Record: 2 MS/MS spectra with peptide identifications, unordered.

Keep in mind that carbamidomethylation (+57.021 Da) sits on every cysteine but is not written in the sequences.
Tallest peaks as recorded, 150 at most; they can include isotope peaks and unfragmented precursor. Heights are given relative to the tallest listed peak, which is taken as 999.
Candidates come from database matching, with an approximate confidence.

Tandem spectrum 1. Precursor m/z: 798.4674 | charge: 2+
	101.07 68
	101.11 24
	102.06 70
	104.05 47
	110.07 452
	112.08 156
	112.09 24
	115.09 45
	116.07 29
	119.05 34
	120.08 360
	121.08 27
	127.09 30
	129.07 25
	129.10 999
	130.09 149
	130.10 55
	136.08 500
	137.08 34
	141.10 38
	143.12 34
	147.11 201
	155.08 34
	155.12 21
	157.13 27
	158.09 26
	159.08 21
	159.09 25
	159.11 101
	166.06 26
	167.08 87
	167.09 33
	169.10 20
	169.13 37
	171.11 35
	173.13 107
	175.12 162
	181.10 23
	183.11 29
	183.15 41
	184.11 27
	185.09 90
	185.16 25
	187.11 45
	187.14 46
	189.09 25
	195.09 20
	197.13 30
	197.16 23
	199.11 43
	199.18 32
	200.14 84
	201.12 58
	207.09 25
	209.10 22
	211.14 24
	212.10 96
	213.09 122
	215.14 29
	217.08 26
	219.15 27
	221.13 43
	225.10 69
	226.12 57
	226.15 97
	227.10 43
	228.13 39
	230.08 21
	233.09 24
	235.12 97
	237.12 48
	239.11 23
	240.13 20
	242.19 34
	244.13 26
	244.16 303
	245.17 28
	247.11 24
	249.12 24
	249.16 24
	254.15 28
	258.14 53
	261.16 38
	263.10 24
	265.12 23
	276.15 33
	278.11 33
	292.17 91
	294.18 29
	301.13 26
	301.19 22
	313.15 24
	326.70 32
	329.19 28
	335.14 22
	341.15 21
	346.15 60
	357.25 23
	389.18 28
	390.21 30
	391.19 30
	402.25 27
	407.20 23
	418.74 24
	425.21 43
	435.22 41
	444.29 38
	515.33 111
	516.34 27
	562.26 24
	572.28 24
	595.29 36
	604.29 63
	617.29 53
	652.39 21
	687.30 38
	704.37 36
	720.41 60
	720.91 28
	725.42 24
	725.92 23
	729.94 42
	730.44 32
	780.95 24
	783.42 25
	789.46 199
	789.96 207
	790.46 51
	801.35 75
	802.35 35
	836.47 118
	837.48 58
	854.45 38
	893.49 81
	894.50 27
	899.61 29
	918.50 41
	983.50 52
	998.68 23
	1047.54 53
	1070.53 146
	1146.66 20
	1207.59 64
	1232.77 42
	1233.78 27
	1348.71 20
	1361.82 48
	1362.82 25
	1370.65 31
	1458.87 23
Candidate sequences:
1. HPEYAVSVLLRLAK, 90%
Mass error: +0.5 ppm | Stretches of unproven order: Y4-A5, S7-A13
Explained peaks: K immonium at 101.11, E immonium at 102.06, H immonium at 110.07, R-NH3 immonium at 112.09, y1-H2O at 129.10, y1-NH3 at 130.09, y1-H2O+i at 130.10, Y immonium at 136.08, Y immonium+i at 137.08, y1 at 147.11, y2-H2O at 200.14, y2-NH3 at 201.12, b2 at 235.12, int AVS-H2O at 240.13, int AVS at 258.14, b3-H2O at 346.15, b13^2 at 725.42, b13^2+i at 725.92, y13^2 at 729.94, y13^2+i at 730.44, parent-H2O^2 at 789.46, parent-H2O^2+i at 789.96, parent-H2O^2+2i at 790.46, y8 at 899.61, y9 at 998.68, y11 at 1232.77, y11+i at 1233.78, y12 at 1361.82, y12+i at 1362.82, y13 at 1458.87
Probably co-isolated: NLYHSEAFSINFR [z=2] - y1 at 175.12, b2 at 228.13, y6 at 783.42, y7 at 854.45, y8 at 983.50, y9 at 1070.53, y10 at 1207.59, y11 at 1370.65

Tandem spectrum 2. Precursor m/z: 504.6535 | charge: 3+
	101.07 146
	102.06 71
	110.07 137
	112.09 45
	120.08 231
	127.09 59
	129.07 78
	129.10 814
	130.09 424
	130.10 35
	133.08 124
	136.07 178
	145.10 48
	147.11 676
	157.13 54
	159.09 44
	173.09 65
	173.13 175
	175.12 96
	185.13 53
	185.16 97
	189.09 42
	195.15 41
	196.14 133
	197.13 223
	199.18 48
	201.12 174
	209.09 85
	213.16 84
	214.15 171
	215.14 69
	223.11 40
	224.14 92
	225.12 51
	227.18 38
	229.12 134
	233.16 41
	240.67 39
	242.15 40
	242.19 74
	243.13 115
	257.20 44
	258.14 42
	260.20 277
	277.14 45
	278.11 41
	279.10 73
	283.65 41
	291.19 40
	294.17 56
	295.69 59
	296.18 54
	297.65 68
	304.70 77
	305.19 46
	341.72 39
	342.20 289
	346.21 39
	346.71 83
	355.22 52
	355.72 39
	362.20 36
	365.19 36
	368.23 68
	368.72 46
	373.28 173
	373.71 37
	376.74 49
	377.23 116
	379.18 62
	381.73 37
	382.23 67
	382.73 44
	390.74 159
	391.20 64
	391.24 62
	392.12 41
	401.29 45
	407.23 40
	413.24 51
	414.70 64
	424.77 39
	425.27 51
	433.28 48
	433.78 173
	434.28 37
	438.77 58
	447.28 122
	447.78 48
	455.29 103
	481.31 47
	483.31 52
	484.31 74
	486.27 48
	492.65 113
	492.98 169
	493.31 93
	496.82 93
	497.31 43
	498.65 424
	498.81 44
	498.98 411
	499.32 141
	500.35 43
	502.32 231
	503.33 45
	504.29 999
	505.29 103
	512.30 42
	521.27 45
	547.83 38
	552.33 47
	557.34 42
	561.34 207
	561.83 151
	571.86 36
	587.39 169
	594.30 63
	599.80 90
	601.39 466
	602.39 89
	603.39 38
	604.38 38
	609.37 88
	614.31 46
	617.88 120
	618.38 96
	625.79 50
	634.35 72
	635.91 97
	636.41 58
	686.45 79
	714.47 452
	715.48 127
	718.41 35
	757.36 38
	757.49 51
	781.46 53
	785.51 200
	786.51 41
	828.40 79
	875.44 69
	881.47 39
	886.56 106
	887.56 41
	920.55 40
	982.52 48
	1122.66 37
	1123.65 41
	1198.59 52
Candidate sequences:
1. QIKKQTALVELLK, 99%
Mass error: -4.0 ppm | Stretches of unproven order: Q1-I2, K4-Q5
Explained peaks: a1 at 101.07, E immonium at 102.06, y1-H2O at 129.10, y1-NH3 at 130.09, y1-H2O+i at 130.10, int TA-CO at 145.10, y1 at 147.11, int AL-CO at 157.13, int TA at 173.09, int AL at 185.13, int LV-CO at 185.16, int LL-CO at 199.18, int VE-CO at 201.12, int LV at 213.16, a2 at 214.15, int EL-CO at 215.14, b2-H2O at 224.14, b2-NH3 at 225.12, int LL at 227.18, int VE at 229.12, b4-H2O^2 at 240.67, b2 at 242.15, y2-H2O at 242.19, int EL at 243.13, int KK at 257.20, y2 at 260.20, b5-H2O^2 at 304.70, b5-NH3^2 at 305.19, int LVE at 342.20, b6-H2O^2 at 355.22, b6-NH3^2 at 355.72, y3 at 373.28, b7-H2O^2 at 390.74, b7-H2O^2+i at 391.24, int ALVE at 413.24, b8-H2O^2 at 447.28, int LVEL at 455.29, b4-NH3 at 481.31, y4-H2O at 484.31, b9-H2O^2 at 496.82, b9-H2O^2+i at 497.31, parent-H2O^3 at 498.65, y9-H2O^2 at 498.81, parent-H2O^3+i at 498.98, parent-H2O^3+2i at 499.32, y4 at 502.32, y4+i at 503.33, b10-H2O^2 at 561.34, b10-H2O^2+i at 561.83, y10^2 at 571.86, y5 at 601.39, y5+i at 602.39, b5-NH3 at 609.37, b11-H2O^2 at 617.88, b11-H2O^2+i at 618.38, y11^2 at 635.91, y11^2+i at 636.41, y6 at 714.47, y6+i at 715.48, b7-NH3 at 781.46, y7 at 785.51, y7+i at 786.51, y8 at 886.56, y8+i at 887.56, b10-NH3 at 1122.66, b10-NH3+i at 1123.65

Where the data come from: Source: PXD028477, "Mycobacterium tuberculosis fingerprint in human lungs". The study covers Homo sapiens and Mycobacterium tuberculosis H37Rv. Proof-of-concept study testing whether pulmonary tuberculosis can be diagnosed from exhaled breath condensate (EBC) by detecting Mycobacterium tuberculosis lipids, lipoarabinomannan and proteins. Label-free proteomics compared individual EBCs from smear-positive adult TB patients and culture- or smear-positive children with healthy adults, healthy children and adults with bacterial pneumonia, and followed some children during anti-TB treatment. Recorded for this sample: material: exhaled breath condensate; extract: total protein, trypsin digest. The peptides result from digestion with trypsin. Data were collected on Q Exactive HF-X.